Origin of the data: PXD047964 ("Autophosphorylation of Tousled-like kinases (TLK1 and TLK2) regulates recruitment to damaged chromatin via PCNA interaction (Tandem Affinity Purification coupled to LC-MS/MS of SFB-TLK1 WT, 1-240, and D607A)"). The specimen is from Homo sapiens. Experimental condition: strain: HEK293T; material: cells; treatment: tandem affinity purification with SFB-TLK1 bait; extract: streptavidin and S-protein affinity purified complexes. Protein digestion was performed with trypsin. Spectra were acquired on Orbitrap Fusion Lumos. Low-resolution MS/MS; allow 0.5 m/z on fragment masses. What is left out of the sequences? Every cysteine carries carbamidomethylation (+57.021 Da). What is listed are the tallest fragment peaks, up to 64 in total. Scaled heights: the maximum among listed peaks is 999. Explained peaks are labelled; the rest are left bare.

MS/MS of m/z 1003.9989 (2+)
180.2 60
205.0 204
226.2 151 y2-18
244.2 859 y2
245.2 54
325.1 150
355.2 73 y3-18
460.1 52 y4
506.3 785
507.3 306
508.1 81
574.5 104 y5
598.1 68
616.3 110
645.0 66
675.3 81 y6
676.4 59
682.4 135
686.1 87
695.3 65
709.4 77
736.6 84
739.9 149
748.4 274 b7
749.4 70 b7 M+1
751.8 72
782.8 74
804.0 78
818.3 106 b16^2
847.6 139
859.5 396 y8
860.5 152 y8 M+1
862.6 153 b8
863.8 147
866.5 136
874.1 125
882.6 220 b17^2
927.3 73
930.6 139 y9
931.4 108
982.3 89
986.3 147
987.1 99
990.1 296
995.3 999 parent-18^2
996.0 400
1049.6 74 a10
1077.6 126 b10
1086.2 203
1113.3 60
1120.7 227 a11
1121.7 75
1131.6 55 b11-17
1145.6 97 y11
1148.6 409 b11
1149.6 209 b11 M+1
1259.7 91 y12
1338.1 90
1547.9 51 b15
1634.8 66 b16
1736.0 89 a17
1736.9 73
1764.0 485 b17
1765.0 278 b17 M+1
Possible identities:
#1 RKPPTAN(-17.03)NSQAPSTNSEPK, weak, 45%
#2 something unlisted, weak, 55%
Neutral mass: 2005.983 Da